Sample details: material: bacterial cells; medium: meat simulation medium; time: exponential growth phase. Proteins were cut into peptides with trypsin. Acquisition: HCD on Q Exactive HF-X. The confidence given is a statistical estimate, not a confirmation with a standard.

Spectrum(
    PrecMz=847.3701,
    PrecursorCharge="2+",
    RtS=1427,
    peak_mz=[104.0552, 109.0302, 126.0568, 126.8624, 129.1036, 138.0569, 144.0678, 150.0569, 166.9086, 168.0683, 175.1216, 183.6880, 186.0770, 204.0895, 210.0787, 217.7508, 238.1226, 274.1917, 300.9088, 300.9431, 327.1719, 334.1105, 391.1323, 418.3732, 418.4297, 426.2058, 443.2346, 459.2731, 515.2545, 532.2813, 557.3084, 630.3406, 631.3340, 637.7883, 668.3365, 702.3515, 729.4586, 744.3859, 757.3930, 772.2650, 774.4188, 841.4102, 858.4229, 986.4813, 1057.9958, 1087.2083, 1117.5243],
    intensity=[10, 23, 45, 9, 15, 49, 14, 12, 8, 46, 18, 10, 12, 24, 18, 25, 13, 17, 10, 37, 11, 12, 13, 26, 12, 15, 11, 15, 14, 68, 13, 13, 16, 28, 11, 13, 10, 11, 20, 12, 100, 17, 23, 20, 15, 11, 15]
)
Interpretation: GEM[+15.9949]QDMQNNGNGQVR
Match confidence: confident, 99%
Also possible: none close
Mods: oxidation on M3 | Mass error: +18.4 ppm | Matched intensity: 18% | Bond coverage: 9 of 14 | Order taken from the database: G1-M3, Q4-D5, G10-N11, G12-Q13
Annotated peaks:
104.0552 → imm(M)
175.1216 → y1
274.1917 → y2
334.1105 → b3
459.2731 → y4
630.3406 → y6
744.3859 → y7
841.4102 → y8-NH3
858.4229 → y8
986.4813 → y9
1117.5243 → y10